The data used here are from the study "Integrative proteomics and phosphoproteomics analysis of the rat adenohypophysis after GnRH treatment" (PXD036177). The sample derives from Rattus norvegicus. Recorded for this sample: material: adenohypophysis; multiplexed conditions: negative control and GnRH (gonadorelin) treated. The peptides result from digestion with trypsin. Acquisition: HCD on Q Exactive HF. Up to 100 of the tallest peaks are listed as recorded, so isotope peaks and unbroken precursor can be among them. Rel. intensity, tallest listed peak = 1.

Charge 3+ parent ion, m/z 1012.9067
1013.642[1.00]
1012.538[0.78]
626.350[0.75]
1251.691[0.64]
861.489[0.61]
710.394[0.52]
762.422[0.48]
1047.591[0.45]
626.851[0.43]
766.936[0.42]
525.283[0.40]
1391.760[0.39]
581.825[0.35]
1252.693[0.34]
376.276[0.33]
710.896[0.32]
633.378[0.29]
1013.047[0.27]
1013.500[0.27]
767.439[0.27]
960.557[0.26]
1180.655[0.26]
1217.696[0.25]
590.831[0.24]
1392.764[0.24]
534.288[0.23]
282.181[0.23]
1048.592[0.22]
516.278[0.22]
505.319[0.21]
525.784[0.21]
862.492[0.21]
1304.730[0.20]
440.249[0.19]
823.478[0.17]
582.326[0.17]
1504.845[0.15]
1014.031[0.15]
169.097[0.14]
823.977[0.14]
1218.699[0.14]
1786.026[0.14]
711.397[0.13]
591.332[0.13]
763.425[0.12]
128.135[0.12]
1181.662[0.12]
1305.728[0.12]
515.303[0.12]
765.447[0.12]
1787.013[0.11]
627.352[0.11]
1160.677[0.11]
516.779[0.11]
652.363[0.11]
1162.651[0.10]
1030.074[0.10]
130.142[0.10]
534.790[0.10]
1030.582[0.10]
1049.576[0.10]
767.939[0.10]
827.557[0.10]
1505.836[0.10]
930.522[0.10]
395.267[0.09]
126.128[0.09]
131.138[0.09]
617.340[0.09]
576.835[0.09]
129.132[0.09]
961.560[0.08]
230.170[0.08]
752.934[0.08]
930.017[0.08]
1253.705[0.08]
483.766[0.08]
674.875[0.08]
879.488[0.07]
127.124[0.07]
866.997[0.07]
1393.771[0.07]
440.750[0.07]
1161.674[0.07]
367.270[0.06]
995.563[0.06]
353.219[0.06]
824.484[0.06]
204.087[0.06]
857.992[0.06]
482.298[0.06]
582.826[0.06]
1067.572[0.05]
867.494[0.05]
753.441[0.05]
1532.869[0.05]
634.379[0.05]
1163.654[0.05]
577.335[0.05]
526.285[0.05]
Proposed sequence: (tmt)-AVDHINSTIAPALISSGLSVVEQEK(tmt)
Chance of being right: 99%
PTMs: a TMT 6/10/11-plex tag on the N-terminus and a TMT 6/10/11-plex tag on K25; Theoretical neutral mass: 3035.6909 Da; Bond coverage: 22 of 24; From protein: Gamma-enolase (Eno2, P07323); Location: 65-89; Neutral mass: 3035.698 Da; Residues the ladder does not order: A1-D3
Assigned peaks: tag reporter at 126.128; tag reporter at 127.124; tag reporter at 128.135; tag reporter at 129.132; tag reporter at 130.142; tag reporter at 131.138; int(AP) at 169.097; intact tag at 230.170; int(IAP) at 282.181; int(IAPA) at 353.219; y1 at 376.276; int(PALI) at 395.267; b6++ at 440.249; b6++ 13C at 440.750; int(PALIS) at 482.298; b7++ at 483.766; y2 at 505.319; b3 at 515.303; b8-H2O++ at 525.283; b8-H2O++ 13C at 525.784; b8-H2O++ 13C2 at 526.285; b8++ at 534.288; b8++ 13C at 534.790; b9-H2O++ at 581.825; b9-H2O++ 13C at 582.326; b9-H2O++ 13C2 at 582.826; b9++ at 590.831; b9++ 13C at 591.332; b10-H2O++ at 617.340; b10++ at 626.350; b10++ 13C at 626.851; b10++ 13C2 at 627.352; y3 at 633.378; y3 13C at 634.379; b4 at 652.363; b11++ at 674.875; b12++ at 710.394; b12++ 13C at 710.896; b12++ 13C2 at 711.397; y4 at 762.422; y4 13C at 763.425; b5 at 765.447; b13++ at 766.936; b13++ 13C at 767.439; b13++ 13C2 at 767.939; b14++ at 823.478; b14++ 13C at 823.977; b14++ 13C2 at 824.484; b15-H2O++ at 857.992; y5 at 861.489; y5 13C at 862.492; b15++ at 866.997; b15++ 13C at 867.494; b6 at 879.488; b17-H2O++ at 930.017; b17-H2O++ 13C at 930.522; y6 at 960.557; y6 13C at 961.560; b18++ at 995.563; b19-H2O++ at 1030.074; b19-H2O++ 13C at 1030.582; y7 at 1047.591; y7 13C at 1048.592; b8 at 1067.572; y8 at 1160.677; y8 13C at 1161.674; b9-H2O at 1162.651; b9-H2O 13C at 1163.654; b9 at 1180.655; b9 13C at 1181.662; y9 at 1217.696; y9 13C at 1218.699; b10 at 1251.691; b10 13C at 1252.693; b10 13C2 at 1253.705; y10 at 1304.730; y10 13C at 1305.728; y11 at 1391.760; y11 13C at 1392.764; y11 13C2 at 1393.771; y12 at 1504.845; y12 13C at 1505.836; b13 at 1532.869; y15 at 1786.026